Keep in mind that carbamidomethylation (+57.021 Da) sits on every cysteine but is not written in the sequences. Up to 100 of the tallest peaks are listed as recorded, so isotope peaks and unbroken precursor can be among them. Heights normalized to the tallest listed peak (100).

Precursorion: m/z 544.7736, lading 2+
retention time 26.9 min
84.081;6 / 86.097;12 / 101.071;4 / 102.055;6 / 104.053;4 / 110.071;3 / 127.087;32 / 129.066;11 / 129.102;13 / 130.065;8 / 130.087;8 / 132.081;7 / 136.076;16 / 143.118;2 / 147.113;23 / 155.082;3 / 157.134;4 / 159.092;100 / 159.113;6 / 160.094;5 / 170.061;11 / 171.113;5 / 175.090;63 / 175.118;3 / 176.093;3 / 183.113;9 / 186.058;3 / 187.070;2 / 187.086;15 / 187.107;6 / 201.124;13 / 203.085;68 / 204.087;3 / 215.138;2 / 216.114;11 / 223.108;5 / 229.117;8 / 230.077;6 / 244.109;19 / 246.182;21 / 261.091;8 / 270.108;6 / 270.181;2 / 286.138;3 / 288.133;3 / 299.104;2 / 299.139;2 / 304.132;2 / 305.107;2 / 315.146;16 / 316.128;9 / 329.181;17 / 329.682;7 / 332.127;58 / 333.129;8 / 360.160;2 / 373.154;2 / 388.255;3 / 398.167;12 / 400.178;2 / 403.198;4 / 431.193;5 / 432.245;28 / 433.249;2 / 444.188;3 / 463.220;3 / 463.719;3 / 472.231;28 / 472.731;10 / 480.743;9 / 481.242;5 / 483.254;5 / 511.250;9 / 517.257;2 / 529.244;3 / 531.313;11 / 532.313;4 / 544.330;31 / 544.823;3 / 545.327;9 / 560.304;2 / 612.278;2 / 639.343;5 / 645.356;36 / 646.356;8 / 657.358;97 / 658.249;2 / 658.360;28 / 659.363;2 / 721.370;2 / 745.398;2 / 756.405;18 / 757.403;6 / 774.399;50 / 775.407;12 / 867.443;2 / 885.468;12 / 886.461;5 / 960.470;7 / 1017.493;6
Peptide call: AGWENVGEVK
Est. probability: 99%
Monoisotopic mass: 1087.5298 Da
Intensity explained: 37%
Protein: non-specific serine/threonine protein kinase (PSYICH_LOCUS4557, A0A9P0CR31)
Position in protein: 2109-2118
Protein's organism: Psylliodes chrysocephalus
Neutral mass: 1087.533 Da
Order not shown by the fragments: G7-E8
Annotation:
  147.113 y1
  246.182 y2
  432.245 y4
  531.313 y5
  645.356 y6
  774.399 y7
  960.470 y8
  480.743 y8(2+)
  1017.493 y9
  129.066 b2
  315.146 b3
  444.188 b4
  129.102 y1-H2O
  130.087 y1-NH3
  472.231 y8-NH3(2+)
  101.071 a2
  286.138 int. VGE
  373.154 int. GWE
  529.244 int. WENV
  84.081 imm(K-NH3)
  102.055 imm(E)
  159.092 imm(W)
  160.094 imm(W) iso1
  433.249 y4 iso1
  472.731 y8-NH3(2+) iso1
  481.242 y8(2+) iso1
  532.313 y5 iso1
  646.356 y6 iso1
  775.407 y7 iso1

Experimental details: The sample was taken from Psylliodes chrysocephalus. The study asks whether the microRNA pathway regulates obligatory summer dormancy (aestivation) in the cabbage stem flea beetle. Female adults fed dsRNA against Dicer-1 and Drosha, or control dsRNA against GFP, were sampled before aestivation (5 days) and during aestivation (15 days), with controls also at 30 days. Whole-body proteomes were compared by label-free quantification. Recorded for this sample: material: whole body, adult females (pool of 4). Proteins were subjected to digestion with trypsin. Fragment spectra were generated by HCD and measured on Q Exactive.